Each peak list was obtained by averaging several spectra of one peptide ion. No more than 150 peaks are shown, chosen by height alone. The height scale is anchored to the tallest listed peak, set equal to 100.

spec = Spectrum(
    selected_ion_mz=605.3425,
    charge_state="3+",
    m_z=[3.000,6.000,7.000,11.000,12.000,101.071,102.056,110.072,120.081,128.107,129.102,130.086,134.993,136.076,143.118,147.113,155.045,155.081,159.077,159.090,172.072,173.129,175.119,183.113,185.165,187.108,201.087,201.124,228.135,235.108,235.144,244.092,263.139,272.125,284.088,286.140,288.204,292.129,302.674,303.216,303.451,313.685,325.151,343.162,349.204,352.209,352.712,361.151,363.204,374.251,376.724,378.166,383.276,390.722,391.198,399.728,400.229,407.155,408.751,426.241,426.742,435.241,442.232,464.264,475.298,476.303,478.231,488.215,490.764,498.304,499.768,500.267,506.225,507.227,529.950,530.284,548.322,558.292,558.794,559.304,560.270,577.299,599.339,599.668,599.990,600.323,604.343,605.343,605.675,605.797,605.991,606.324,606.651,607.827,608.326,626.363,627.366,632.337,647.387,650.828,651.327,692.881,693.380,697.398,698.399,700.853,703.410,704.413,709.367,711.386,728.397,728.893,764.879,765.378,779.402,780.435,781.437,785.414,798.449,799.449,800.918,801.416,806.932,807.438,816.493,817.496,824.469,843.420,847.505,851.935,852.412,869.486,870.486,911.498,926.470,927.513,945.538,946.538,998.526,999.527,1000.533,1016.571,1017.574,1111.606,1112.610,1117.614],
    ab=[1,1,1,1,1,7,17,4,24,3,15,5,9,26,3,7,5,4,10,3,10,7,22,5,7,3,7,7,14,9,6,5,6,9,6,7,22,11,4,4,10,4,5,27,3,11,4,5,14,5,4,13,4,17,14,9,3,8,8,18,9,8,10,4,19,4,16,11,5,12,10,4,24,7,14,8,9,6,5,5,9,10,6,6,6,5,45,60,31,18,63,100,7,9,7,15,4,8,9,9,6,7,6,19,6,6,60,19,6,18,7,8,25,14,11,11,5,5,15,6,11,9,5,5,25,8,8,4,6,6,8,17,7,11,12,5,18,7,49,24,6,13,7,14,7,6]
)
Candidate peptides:
1. RLIDQATAEIVETAKR (firm)
Molecular formula: C77H136N24O26
Share of listed intensity explained: 42%
Backbone bonds with an ion: 13 of 15
Order not fixed by the main ion series: R1-I3
Peak annotations: 175.119: y1, 303.216: y2, 374.251: y3, 475.298: y4, 302.674: y5(2+), 703.410: y6, 352.209: y6(2+), 816.493: y7, 408.751: y7(2+), 945.538: y8, 1016.571: y9, 1117.614: y10, 383.276: b3, 498.304: b4, 626.363: b5, 313.685: b5(2+), 697.398: b6, 349.204: b6(2+), 798.449: b7, 399.728: b7(2+), 869.486: b8, 435.241: b8(2+), 998.526: b9, 499.768: b9(2+), 1111.606: b10, 464.264: y8-18(2+), 780.435: b7-18, 390.722: b7-18(2+), 426.241: b8-18(2+), 490.764: b9-18(2+), 599.339: precursor-18(3+), 605.343: precursor(3+), 201.087: int AE, 244.092: int DQ, 101.071: Q immonium, 102.056: E immonium, 352.712: y6(2+) M+1, 400.229: b7(2+) M+1, 426.742: b8-18(2+) M+1, 476.303: y4 M+1, 500.267: b9(2+) M+1, 599.668: precursor-18(3+) M+1, 605.675: precursor(3+) M+1, 627.366: b5 M+1, 698.399: b6 M+1, 704.413: y6 M+1, 781.437: b7-18 M+1, 799.449: b7 M+1, 817.496: y7 M+1, 870.486: b8 M+1, 946.538: y8 M+1, 999.527: b9 M+1, 1000.533: b9 M+2, 1017.574: y9 M+1, 1112.610: b10 M+1

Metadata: The sample analysed here came from Escherichia coli. Fragment ions were generated by HCD.